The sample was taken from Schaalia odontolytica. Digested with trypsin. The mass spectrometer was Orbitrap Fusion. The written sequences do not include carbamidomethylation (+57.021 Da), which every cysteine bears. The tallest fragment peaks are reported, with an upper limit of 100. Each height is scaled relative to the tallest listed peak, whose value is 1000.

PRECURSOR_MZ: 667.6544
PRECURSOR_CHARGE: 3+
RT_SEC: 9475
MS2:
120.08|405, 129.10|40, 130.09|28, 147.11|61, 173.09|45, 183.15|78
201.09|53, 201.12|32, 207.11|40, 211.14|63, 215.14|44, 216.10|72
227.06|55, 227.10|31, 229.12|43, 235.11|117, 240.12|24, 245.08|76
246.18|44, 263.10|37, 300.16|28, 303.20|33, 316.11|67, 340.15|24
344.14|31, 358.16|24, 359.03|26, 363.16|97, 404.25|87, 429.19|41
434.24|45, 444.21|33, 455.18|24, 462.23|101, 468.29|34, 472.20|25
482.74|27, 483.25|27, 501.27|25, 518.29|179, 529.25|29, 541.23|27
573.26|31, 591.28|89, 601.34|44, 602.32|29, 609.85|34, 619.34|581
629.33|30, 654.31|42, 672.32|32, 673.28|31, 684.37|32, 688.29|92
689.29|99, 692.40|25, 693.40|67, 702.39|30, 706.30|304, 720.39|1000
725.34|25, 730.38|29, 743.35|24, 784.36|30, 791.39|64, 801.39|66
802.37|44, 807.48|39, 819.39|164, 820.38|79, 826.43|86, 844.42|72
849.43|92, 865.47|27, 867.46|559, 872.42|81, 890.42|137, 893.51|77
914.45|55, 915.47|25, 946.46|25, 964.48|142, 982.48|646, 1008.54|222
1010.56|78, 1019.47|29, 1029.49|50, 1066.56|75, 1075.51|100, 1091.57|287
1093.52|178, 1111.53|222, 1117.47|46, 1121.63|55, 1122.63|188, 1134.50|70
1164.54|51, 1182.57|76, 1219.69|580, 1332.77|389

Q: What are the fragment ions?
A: y7 = 720.39, y9 = 982.48, y6 = 619.34, y8 = 867.46, immonium F = 120.08, b6 = 706.30, y10 = 1111.53, y5 = 518.29, y10-H2O = 1093.52, b7 = 819.39, y9-H2O = 964.48, b8 = 890.42, b2 = 235.11, b4 = 462.23, b3 = 363.16, b6-H2O = 688.29, b5 = 591.28, y4 = 404.25, b8-H2O = 872.42, internal ED = 245.08, internal SQ = 216.10, b10 = 1134.50, internal AED = 316.11, y1 = 147.11, internal ED-H2O = 227.06, internal AE = 201.09, y11-H2O = 1164.54, b10-NH3 = 1117.47, a4 = 434.24, internal AE-CO = 173.09, y2 = 246.18, y6-H2O = 601.34, internal VE = 229.12, internal EDLA = 429.19, a2 = 207.11, y1-H2O = 129.10, internal DF = 263.10, internal SQVE = 444.21, y3 = 303.20, internal VE-CO = 201.12, internal VED = 344.14, b5-H2O = 573.26, b9 = 1019.47, y1-NH3 = 130.09, internal DLA = 300.16, y9-H2O 2+ = 482.74, internal QVED = 472.20, internal EDL-H2O = 340.15, internal EDL = 358.16

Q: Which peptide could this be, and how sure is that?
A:
#1 FSQVEDLAEDFTTNTGVK (0.99)

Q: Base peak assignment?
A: The identity of the m/z 720.39 peak is y7: the last 7 residues (TTNTGVK), charge 1+.